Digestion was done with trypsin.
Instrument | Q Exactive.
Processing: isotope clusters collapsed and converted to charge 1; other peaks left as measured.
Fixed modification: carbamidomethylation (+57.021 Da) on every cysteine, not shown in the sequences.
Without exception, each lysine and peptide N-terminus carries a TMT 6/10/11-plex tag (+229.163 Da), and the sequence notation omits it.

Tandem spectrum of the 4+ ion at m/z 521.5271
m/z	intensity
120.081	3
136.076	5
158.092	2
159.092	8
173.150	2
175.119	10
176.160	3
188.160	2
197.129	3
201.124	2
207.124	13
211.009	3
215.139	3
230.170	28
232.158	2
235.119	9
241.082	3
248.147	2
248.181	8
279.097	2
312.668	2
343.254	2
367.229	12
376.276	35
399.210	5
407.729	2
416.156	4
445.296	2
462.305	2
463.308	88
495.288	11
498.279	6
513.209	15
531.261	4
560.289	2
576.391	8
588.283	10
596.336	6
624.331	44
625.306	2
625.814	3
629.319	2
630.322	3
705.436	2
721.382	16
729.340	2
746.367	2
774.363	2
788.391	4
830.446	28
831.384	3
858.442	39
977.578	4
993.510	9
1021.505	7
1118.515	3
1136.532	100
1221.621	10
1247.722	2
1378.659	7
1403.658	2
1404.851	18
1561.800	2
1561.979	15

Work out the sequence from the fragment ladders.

With a charge of 4+, the precursor at m/z 521.5271 amounts to 2082.079 Da as a neutral molecule.

Take water plus a proton (19.018) as the start and read the y series from the C-terminus:
y1 376.276: +357.258 = K(+229.16)
y2 463.308: +87.032 = S
y3 576.391: +113.083 = L/I
y4 705.436: +129.045 = E
Between the last y ion and the whole peptide (MH+): 1377.65 = residues not identified by this step

In the b series, reading runs from the N-terminus and begins at a proton (1.007):
b1 367.229: +366.222 = H with the terminal +229.16
b2 495.288: +128.059 = Q
b3 624.331: +129.043 = E
b4 721.382: +97.051 = P
b5 858.442: +137.060 = H
b6 1021.505: +163.063 = Y
b7 1136.532: +115.027 = D
b9 1378.659: +242.127 = possibly E + L/I

From these steps alone: HQEPHYD(242.127 Da)ELSK. Leu and Ile weigh the same, so both are written L.

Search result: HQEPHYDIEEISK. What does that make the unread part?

The gap of 242.127 is IE, calculated 242.127.
The whole peptide comes to 2082.079 Da, against 2082.079 measured.

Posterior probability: 0.99
Fragment annotation: 376.276 y1+, 463.308 y2+, 232.158 y2++, 576.391 y3+, 705.436 y4+, 367.229 b1+, 495.288 b2+, 248.147 b2++, 624.331 b3+, 312.668 b3++, 721.382 b4+, 858.442 b5+, 1021.505 b6+, 1136.532 b7+, 625.306 b8++, 1378.659 b9+, 445.296 y2-H2O+, 1118.515 b7-H2O+, 596.336 a3+, 830.446 a5+, 993.510 a6+, 201.124 int. IS, 207.124 int. PH-CO, 235.119 int. PH, 279.097 int. YD, 416.156 int. HYD, 513.209 int. PHYD, 136.076 immonium Y, 230.170 whole tag